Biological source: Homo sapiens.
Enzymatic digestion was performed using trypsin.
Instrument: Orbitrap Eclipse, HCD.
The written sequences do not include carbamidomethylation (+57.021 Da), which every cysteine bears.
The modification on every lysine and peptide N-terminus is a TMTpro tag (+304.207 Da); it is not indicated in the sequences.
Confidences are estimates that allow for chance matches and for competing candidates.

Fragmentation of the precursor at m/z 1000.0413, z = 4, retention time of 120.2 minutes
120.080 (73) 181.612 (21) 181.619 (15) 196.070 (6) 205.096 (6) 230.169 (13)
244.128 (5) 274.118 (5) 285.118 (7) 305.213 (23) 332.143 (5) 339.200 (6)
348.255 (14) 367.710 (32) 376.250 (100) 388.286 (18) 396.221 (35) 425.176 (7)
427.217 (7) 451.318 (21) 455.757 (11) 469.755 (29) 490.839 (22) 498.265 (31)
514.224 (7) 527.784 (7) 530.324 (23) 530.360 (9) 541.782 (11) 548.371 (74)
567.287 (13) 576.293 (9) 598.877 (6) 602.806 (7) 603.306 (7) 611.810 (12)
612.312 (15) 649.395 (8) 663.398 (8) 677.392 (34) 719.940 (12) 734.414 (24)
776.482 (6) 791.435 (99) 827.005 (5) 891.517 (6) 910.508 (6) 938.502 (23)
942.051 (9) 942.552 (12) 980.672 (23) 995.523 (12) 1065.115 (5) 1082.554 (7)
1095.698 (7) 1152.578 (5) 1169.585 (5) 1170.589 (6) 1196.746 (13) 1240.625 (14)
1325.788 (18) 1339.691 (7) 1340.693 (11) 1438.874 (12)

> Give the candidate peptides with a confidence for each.
APGFGGFGSSAVSGGSTAAMITETIIETDKPK, probability 0.99

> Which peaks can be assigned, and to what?
376.25 = b1; 791.44 = b6; 548.37 = y2; 120.08 = imm(F); 677.39 = b4; 734.41 = b5; 305.21 = tag ion; 938.50 = b7; 980.67 = y3; 530.32 = b3; 490.84 = y3(2+); 451.32 = y1; 1325.79 = y6; 348.26 = a1; 1240.63 = b11; 1196.75 = y5; 719.94 = y7(2+); 995.52 = b8; 1438.87 = y7; 942.55 = y11(2+)+i; 1340.69 = b12+i; 530.36 = y2-H2O; 942.05 = y11(2+); 649.40 = a4; 663.40 = y6(2+); 1082.55 = b9; 1095.70 = y4; 1339.69 = b12; 598.88 = y5(2+); 910.51 = a7; 1170.59 = b10+i; 205.10 = internal GF; 776.48 = y8(2+); 332.14 = internal TET; 1169.59 = b10; 827.01 = y9(2+); 244.13 = internal VSG

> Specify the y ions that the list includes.
y1, y2, y3, y4, y5, y6, y7, y8, y9 and y11.

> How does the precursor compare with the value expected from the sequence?
Calc. m/z 1000.0407, error +0.6 ppm.

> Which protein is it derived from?
Coatomer subunit delta (ARCN1, P48444), residues 180 to 211.

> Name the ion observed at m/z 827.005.
m/z 827.005, ion y9(2+), the last 9 residues (TIIETDKPK), charge 2+.